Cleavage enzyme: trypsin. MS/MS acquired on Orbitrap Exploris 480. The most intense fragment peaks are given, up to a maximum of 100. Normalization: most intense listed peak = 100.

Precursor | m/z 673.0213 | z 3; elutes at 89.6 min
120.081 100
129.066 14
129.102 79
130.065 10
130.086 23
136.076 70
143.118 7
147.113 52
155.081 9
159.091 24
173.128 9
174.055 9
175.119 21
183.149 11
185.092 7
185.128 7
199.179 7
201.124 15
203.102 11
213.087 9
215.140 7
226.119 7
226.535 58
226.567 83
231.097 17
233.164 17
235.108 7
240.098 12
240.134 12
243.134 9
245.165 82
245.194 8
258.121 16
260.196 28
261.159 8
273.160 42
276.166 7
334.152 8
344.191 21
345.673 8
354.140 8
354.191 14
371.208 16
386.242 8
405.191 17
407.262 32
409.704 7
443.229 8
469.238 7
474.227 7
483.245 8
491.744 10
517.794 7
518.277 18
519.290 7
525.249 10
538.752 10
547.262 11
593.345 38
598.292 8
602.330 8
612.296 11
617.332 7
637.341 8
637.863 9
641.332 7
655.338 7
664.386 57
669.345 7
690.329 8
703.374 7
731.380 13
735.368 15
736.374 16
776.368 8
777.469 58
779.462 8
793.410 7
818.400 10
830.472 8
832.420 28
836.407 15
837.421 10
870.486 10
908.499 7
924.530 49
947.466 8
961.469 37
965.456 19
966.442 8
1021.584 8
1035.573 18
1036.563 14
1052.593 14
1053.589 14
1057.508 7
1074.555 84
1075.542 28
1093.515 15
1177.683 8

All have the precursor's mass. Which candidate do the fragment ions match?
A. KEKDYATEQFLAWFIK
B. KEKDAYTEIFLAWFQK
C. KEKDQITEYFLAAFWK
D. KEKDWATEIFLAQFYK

KEKDYATEQFLAWFIK, option A. b and y ions matched: 14 for A, 6 for B, 2 for C and 2 for D.

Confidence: confident
Interpreted peaks: imm F 120.081, y1-H2O 129.102, y1-NH3 130.086, imm Y 136.076, y1 147.113, imm W 159.091, b2-H2O 240.134, y2 260.196, int LAW 371.208, b3 386.242, int AWF 405.191, y3 407.262, b7-H2O++ 409.704, b8-H2O++ 474.227, y8-NH3++ 518.277, b9-NH3++ 538.752, b9++ 547.262, y4 593.345, y5 664.386, b6 735.368, y6 777.469, b7-H2O 818.400, b7 836.407, y7 924.530, b8 965.456, y8-NH3 1035.573, y8 1052.593, y8 13C 1053.589, b9 1093.515